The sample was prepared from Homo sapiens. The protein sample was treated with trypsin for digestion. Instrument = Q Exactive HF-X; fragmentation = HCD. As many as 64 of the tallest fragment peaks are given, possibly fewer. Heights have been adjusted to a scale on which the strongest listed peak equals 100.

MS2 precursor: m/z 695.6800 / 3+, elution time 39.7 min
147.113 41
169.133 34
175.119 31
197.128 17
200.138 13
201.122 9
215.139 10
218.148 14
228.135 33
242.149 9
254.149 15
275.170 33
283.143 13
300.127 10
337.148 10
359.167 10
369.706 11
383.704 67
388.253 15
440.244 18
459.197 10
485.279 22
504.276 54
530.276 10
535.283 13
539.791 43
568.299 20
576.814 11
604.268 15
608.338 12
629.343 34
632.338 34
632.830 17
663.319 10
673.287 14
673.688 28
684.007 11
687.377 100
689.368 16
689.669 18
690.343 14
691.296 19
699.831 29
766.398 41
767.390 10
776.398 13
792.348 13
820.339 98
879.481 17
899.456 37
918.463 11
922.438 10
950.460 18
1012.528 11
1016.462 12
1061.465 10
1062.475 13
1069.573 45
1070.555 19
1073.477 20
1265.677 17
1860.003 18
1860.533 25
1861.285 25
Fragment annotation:
mz,ion
147.113,y1
254.149,int PVG
337.148,b7-H2O^2+
359.167,b3
459.197,b9^2+
535.283,y9^2+
604.268,b6
608.338,y5
673.287,b7-H2O
689.368,y12-NH3^2+
689.669,precursor-H2O^3+
691.296,b7
776.398,y14-NH3^2+
792.348,a8
820.339,b8
899.456,y7
1012.528,y8
1016.462,b10
1069.573,y9
1073.477,b11
1265.677,y11
Candidates:
#1 RSDSASSEPVGIYQGFEKK | almost certain, 99%
PTMs: none | Mass error: +0.3 ppm | Share of listed intensity explained: 32% | Bonds covered: 10 of 18 | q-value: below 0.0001 | Source protein: Protein kinase C delta type (PRKCD, Q05655) | Position in protein: 301-319 | Protein's organism: Homo sapiens | Precursor neutral mass: 2084.018 Da